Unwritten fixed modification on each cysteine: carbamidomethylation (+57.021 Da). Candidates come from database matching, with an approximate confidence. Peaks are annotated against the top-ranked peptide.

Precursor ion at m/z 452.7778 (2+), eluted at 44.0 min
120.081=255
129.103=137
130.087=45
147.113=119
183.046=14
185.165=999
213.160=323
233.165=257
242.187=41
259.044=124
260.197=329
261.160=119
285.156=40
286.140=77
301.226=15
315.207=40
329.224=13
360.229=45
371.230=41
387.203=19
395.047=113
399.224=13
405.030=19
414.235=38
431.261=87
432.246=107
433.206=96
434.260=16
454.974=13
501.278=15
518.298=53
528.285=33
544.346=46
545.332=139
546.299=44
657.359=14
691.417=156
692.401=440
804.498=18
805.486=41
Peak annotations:
  147.11 y1 +K
  260.20 y2 +L
  432.25 y4 +GN(deam)
  545.33 y5 +L
  692.40 y6 +F
  805.49 y7 +L
  213.16 b2 +VL
  360.23 b3 +F
  129.10 y1-H2O
  130.09 y1-NH3
  242.19 y2-H2O
  414.24 y4-H2O
  185.17 a2
  233.17 internal LF-CO
  261.16 internal LF
  286.14 internal LGN(deam)
  399.22 internal LGN(deam)L
  433.21 internal FLGN(deam)
  120.08 imm. F
Best candidate: VLFLGN(deam)LK (prob. 0.99)
Share of listed intensity explained: 79%
Protein match: Coronin-2A (CORO2A, Q92828)
Precursor neutral mass: 903.541 Da

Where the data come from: Source organism: Homo sapiens. Digestion enzyme: trypsin. For these spectra the fragmentation method was HCD.